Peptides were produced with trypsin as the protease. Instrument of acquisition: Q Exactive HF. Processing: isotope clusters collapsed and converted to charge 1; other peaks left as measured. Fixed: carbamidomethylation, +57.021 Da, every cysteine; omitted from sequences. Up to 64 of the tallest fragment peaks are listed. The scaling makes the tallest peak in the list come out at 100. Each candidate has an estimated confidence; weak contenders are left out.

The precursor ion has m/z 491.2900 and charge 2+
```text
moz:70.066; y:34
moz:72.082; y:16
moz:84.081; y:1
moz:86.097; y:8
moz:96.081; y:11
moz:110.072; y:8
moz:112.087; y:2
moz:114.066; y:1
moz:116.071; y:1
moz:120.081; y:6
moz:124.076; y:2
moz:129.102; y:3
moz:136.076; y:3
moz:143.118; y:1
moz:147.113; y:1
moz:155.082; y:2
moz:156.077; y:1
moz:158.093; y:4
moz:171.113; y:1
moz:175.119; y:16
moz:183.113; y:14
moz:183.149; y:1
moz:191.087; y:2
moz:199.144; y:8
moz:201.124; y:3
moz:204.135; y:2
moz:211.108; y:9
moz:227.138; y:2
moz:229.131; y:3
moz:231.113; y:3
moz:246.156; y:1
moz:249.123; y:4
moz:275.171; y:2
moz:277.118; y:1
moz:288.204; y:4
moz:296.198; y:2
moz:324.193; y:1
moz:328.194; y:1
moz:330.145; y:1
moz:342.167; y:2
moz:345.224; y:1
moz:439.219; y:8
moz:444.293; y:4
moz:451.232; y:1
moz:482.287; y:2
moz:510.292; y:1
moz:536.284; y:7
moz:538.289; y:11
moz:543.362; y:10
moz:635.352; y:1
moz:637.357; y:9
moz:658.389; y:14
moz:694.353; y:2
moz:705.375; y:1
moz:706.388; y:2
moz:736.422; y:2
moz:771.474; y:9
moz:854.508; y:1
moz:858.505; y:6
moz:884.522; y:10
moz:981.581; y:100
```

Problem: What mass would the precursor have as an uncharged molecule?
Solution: 980.565 Da, which is the difference m/z − 1.00728 multiplied by 2.

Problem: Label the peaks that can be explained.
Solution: 70.07 imm(P); 72.08 imm(V); 86.10 imm(L/I); 96.08 a1; 112.09 imm(R-17); 124.08 b1; 143.12 VA-28 internal; 158.09 y1-17; 171.11 VA internal; 175.12 y1; 183.11 a2; 199.14 VV internal; 201.12 SI internal; 211.11 b2; 229.13 y2-17; 246.16 y2; 296.20 a3; 324.19 b3; 328.19 y3-17; 345.22 y3; 439.22 b4; 444.29 y4; 482.29 parent-18(2+); 510.29 a5; 538.29 b5; 543.36 y5; 637.36 b6; 658.39 y6; 736.42 b7; 771.47 y7; 858.51 y8; 981.58 parent

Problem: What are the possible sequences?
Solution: [Delta:H(2)C(2)]-PSIDVVVAR
Certainty: 85%

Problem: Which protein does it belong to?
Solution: Enolase (eno2, A0ABY3Z4Z2), residues 2 to 10.

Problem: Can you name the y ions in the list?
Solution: y1, y2, y3, y4, y5, y6, y7 and y8.

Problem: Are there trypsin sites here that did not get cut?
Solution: No site was missed.

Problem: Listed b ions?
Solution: b1, b2, b3, b4, b5, b6 and b7.